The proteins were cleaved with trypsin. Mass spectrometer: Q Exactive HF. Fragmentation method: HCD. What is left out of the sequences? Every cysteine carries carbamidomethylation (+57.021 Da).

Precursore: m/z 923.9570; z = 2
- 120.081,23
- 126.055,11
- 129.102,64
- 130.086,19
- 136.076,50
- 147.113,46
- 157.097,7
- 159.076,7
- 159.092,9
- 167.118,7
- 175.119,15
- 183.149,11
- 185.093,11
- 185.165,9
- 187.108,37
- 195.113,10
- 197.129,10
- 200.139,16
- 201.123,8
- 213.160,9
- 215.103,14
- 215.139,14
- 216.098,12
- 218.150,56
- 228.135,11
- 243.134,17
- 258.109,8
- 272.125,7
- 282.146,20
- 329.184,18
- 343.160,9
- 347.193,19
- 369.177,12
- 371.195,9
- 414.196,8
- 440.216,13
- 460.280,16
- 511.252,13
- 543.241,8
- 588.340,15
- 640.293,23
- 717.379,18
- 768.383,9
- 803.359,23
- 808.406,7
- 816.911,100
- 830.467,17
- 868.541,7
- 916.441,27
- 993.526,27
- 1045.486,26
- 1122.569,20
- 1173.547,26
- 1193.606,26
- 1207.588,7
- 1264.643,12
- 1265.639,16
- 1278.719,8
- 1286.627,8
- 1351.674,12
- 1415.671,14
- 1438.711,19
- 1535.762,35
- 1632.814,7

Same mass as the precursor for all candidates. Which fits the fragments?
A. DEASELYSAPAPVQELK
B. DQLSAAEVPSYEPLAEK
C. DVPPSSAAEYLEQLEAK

It is C, DVPPSSAAEYLEQLEAK.

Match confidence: 99%
Fragment matches:
129.102	y1-H2O
130.086	y1-NH3
136.076	immonium Y
147.113	y1
157.097	internal PS-CO
159.076	internal SA
167.118	internal PP-CO
185.093	internal PS
187.108	a2
195.113	internal PP
197.129	internal VP
200.139	y2-H2O
201.123	y2-NH3
215.103	b2
215.139	internal LE-CO
218.150	y2
243.134	internal LE
258.109	internal EQ
272.125	internal PSS
282.146	internal PPS
329.184	y3-H2O
343.160	internal PSSA
347.193	y3
369.177	internal PPSS
371.195	internal LEQ
414.196	internal PSSAA
440.216	internal PPSSA
460.280	y4
511.252	internal PPSSAA
543.241	internal PSSAAE
588.340	y5
717.379	y6
768.383	y14(2+)
816.911	y15(2+)
830.467	y7
993.526	y8
1122.569	y9
1193.606	y10
1264.643	y11
1265.639	y11 isotope
1351.674	y12
1438.711	y13
1535.762	y14
1632.814	y15